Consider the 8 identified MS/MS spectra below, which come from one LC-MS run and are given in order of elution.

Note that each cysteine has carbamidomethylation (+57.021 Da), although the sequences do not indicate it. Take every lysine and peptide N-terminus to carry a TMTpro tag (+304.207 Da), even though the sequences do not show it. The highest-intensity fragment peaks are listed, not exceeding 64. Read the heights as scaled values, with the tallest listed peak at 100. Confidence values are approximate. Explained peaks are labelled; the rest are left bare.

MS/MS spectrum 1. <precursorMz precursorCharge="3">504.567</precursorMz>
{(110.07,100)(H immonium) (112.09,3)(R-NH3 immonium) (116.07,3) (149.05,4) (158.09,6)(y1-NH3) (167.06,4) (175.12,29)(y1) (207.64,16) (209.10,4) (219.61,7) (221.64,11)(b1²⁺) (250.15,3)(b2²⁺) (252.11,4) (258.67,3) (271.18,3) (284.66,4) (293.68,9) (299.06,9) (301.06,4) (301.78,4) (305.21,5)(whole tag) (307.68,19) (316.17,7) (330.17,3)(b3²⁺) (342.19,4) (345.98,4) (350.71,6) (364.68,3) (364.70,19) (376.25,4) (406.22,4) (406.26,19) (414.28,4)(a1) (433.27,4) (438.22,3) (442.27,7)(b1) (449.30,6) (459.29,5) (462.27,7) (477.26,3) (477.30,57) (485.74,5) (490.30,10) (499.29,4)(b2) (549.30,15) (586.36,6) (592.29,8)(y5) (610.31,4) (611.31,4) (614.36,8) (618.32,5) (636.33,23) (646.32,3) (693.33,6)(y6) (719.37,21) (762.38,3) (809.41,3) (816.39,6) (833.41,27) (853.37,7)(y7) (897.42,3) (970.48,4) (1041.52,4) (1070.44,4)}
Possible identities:
1. HGCCTSCAVR: 99%

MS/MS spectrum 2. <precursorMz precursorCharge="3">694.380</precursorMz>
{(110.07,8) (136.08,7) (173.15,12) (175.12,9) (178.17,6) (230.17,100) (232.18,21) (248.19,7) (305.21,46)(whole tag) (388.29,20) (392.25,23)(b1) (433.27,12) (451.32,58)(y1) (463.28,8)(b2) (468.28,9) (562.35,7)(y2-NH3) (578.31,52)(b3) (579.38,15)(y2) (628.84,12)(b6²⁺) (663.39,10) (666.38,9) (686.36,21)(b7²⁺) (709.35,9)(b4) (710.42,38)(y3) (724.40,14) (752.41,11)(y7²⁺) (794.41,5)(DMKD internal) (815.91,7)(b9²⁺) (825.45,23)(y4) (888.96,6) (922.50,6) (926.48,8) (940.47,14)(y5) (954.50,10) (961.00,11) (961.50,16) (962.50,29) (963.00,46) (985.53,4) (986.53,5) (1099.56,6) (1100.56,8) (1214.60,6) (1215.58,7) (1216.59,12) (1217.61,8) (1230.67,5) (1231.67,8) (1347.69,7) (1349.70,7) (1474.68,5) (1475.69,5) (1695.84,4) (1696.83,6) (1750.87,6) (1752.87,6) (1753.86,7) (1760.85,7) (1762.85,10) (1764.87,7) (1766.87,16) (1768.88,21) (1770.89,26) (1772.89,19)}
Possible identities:
1. SADMKDDMQK: 99%

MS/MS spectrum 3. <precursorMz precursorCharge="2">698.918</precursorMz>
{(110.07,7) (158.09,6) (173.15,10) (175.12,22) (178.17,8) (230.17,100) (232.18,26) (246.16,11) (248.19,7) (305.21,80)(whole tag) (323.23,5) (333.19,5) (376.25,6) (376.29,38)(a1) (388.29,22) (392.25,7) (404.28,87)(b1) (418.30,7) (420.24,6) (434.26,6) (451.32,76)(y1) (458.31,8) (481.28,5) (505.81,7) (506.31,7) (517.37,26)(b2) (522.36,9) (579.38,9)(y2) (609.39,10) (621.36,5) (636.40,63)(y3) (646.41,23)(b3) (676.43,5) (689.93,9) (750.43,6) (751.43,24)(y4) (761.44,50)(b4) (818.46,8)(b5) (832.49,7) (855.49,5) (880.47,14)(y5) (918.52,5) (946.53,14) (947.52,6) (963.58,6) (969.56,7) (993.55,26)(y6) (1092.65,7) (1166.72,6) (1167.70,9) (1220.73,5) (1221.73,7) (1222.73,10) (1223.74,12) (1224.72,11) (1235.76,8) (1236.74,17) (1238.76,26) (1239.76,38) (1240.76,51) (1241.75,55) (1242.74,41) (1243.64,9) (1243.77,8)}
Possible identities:
1. VLEDGQK: 98%

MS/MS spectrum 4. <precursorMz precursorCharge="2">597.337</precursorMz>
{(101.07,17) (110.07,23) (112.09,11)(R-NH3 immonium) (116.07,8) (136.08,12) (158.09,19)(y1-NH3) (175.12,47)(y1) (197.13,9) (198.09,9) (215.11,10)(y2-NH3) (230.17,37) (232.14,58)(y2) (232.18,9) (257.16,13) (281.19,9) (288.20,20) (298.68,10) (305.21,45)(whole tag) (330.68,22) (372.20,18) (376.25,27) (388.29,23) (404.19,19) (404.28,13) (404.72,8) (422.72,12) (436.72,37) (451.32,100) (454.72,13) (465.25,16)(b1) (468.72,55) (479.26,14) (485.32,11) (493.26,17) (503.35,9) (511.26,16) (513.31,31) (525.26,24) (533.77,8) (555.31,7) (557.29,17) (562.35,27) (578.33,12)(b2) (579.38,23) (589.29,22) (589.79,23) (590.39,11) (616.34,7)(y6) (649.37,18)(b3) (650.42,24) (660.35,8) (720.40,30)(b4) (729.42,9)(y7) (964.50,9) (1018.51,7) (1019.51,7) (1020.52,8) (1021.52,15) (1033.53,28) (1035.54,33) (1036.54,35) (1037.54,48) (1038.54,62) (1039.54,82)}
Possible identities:
1. CLAAIEGR: 99%

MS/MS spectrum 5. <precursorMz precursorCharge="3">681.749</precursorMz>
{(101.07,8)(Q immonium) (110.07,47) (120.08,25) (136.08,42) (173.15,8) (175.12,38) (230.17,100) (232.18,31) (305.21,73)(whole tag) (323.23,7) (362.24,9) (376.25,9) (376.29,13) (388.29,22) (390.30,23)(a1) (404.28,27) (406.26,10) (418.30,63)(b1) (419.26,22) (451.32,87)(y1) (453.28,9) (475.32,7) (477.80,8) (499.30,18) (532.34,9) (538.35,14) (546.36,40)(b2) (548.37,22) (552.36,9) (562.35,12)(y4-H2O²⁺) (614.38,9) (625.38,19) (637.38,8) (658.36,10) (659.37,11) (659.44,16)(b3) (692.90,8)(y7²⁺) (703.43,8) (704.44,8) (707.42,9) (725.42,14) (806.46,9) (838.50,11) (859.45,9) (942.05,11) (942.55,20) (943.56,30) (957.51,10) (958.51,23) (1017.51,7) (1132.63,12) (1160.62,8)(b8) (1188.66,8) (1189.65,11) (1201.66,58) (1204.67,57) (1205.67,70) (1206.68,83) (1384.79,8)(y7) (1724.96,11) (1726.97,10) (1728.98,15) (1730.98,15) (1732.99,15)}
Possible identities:
1. LQIGGEEEKK: 98%

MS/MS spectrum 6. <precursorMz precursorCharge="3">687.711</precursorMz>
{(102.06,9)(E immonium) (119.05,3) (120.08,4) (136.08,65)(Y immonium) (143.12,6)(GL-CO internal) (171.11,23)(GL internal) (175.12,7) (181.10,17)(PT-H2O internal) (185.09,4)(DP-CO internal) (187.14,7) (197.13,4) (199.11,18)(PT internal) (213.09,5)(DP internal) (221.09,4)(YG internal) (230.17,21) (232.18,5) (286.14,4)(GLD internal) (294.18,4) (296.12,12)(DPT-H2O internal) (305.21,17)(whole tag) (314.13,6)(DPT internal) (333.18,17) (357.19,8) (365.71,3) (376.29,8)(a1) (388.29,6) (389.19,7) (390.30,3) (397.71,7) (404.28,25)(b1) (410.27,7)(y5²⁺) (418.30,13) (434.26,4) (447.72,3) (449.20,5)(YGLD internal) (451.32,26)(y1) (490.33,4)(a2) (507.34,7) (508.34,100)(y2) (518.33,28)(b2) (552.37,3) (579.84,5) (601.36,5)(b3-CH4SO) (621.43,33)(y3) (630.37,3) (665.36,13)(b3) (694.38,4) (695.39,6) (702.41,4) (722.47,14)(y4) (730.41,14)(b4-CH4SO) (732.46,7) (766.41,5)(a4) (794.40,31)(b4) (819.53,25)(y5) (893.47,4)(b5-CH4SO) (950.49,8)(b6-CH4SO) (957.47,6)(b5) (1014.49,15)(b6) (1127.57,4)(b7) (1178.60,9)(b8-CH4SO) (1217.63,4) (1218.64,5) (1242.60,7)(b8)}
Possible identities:
1. VNM(+15.99)EYGLDPTIGK: 99%

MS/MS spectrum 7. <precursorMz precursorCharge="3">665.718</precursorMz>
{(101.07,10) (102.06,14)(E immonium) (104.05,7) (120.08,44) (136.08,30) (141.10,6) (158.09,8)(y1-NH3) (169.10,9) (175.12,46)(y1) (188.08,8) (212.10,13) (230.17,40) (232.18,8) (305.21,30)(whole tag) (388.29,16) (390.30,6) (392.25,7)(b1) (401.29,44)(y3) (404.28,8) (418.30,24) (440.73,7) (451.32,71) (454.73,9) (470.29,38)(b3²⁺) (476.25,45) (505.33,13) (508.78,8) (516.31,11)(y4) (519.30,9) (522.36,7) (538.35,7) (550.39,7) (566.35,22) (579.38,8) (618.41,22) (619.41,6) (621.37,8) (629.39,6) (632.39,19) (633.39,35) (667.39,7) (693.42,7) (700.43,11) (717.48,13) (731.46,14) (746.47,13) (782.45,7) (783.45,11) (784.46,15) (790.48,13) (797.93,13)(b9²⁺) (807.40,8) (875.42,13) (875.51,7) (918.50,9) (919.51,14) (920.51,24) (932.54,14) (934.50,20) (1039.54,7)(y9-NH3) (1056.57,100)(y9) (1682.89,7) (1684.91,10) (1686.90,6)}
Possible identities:
1. SKDPNSLEDLLR: 90%

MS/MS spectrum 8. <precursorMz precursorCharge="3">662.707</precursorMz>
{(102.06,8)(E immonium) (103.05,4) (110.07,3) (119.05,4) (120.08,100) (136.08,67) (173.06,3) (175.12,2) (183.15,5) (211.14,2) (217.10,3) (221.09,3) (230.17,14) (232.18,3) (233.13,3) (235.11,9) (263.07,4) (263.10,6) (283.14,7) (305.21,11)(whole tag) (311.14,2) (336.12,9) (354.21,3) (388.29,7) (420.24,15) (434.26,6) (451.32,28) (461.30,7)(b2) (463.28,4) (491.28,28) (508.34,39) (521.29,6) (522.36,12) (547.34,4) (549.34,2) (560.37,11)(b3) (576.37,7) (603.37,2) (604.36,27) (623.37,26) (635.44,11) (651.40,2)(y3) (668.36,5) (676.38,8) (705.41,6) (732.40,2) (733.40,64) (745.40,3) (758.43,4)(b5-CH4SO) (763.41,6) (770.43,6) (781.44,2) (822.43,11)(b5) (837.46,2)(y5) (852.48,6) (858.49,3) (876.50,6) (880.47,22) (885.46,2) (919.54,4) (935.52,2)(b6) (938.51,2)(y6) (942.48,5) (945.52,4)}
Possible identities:
1. GVVM(+15.99)DLLTGEKEA: 90%
Likely interfering peptide: DAIEFYGDFDGK, 3+, precursor 662.34. Ions: 451.32 = y1, 491.28 = b2, 508.34 = y2, 604.36 = b3, 623.37 = y3, 733.40 = b4, 770.43 = y4, 880.47 = b5, 885.46 = y5, 942.48 = y6

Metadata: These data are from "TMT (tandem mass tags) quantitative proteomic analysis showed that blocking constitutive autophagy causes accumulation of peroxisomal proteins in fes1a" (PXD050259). Sample from Arabidopsis thaliana. Proteolysis was carried out with trypsin. Instrument = Q Exactive HF; fragmentation = HCD.